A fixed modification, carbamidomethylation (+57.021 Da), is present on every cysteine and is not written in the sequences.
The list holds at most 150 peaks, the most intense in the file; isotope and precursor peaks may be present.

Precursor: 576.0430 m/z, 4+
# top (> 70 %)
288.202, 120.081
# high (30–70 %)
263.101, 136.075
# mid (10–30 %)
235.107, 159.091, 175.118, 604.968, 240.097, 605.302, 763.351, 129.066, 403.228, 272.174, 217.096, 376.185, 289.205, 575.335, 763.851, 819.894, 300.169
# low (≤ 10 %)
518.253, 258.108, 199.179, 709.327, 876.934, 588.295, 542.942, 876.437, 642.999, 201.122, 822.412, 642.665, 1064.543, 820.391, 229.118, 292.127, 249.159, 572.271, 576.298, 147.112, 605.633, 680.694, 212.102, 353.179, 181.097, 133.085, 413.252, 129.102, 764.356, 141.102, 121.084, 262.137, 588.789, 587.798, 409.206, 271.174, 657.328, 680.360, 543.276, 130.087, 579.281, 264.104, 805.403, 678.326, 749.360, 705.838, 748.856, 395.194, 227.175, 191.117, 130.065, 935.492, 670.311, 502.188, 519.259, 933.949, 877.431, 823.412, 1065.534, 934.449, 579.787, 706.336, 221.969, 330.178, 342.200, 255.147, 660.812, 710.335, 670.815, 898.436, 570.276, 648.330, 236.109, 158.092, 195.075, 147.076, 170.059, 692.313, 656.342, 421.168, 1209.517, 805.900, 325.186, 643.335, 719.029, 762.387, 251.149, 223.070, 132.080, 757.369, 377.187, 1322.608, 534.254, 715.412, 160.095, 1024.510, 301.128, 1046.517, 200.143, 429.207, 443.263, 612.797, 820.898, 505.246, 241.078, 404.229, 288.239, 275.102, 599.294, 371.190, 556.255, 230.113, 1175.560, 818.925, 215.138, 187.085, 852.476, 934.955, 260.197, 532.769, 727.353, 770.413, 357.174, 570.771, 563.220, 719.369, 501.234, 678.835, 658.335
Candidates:
1) FDLLWLIQDRPDRDN(deam)DLR (0.99)
Modified residues: deamidation on N15
Elemental formula: C102H157N29O32
Share of listed intensity explained: 55%
Cleavages seen: 12 of 17
Organism: Mus musculus
Residues the ladder does not order: F1-D2, I7-D9, P11-D12, R13-D14
Peaks accounted for: 288.202 (y2); 120.081 (immonium F); 263.101 (b2); 235.107 (a2); 159.091 (immonium W); 175.118 (y1); 604.968 (y14+++); 605.302 (y14+++ iso1); 403.228 (y3); 272.174 (internal LW-CO); 376.185 (b3); 289.205 (y2 iso1); 300.169 (internal LW); 518.253 (y4); 199.179 (internal LL-CO); 542.942 (y13+++); 642.999 (y15+++ iso1); 201.122 (internal DL-CO); 642.665 (y15+++); 229.118 (internal DL); 605.633 (y14+++ iso2); 680.694 (y16+++ iso1); 413.252 (internal LLW); 121.084 (immonium F iso1); 271.174 (y2-NH3); 680.360 (y16+++); 543.276 (y13+++ iso1); 579.281 (y9++); 264.104 (b2 iso1); 805.403 (y13-NH3++); 749.360 (y12-NH3++ iso1); 748.856 (y12-NH3++); 395.194 (y6++); 227.175 (internal LL); 502.188 (internal DRDN(deam)); 519.259 (y4 iso1); 579.787 (y9++ iso1); 342.200 (internal DLL); 898.436 (y14-NH3++); 570.276 (y9-H2O++); 236.109 (a2 iso1); 158.092 (y1-NH3); 692.313 (y11-NH3++); 805.900 (y13-NH3++ iso1); 643.335 (y15+++ iso2); 757.369 (y12++); 377.187 (b3 iso1); 160.095 (immonium W iso1); 505.246 (y12+++); 404.229 (y3 iso1); 770.413 (b6-H2O); 357.174 (internal IQD); 570.771 (y9-NH3++); 501.234 (y8++)

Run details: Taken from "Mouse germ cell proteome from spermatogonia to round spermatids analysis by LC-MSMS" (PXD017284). Sample from Mus musculus. Conditions of this sample: material: male germ cells; fraction: fraction 2. Proteins were digested with trypsin. The mass spectrometer used was Q Exactive HF, with HCD as the fragmentation method.